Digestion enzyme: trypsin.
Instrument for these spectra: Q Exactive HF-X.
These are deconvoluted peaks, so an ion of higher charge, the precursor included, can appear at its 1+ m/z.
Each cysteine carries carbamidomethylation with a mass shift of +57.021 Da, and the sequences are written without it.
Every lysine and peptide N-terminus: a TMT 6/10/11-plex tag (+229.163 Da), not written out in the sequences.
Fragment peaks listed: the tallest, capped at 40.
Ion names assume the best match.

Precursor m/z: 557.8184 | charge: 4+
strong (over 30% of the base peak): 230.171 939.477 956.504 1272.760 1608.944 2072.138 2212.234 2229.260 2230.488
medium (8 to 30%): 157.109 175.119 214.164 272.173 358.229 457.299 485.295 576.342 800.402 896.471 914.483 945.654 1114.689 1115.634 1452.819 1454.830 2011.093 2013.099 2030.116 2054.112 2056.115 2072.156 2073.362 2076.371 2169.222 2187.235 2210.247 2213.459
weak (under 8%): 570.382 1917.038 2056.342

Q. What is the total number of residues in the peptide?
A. A total of 15 residues.

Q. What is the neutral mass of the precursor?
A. It comes to 2227.244 Da, via (m/z − 1.00728) × 4.

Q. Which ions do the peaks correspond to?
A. 175.119 -> y1 +R | 272.173 -> y2 +P | 485.295 -> y4 +GR | 956.504 -> y8 | 358.229 -> b1 +Q | 457.299 -> b2 +V | 570.382 -> b3 +I | 1272.760 -> b7 | 157.109 -> y1-H2O | 939.477 -> y8-NH3 | 230.171 -> intact tag

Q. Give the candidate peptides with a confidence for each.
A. QVITKEDERGEGRPR (0.99)

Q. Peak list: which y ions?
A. y1, y2, y4 and y8.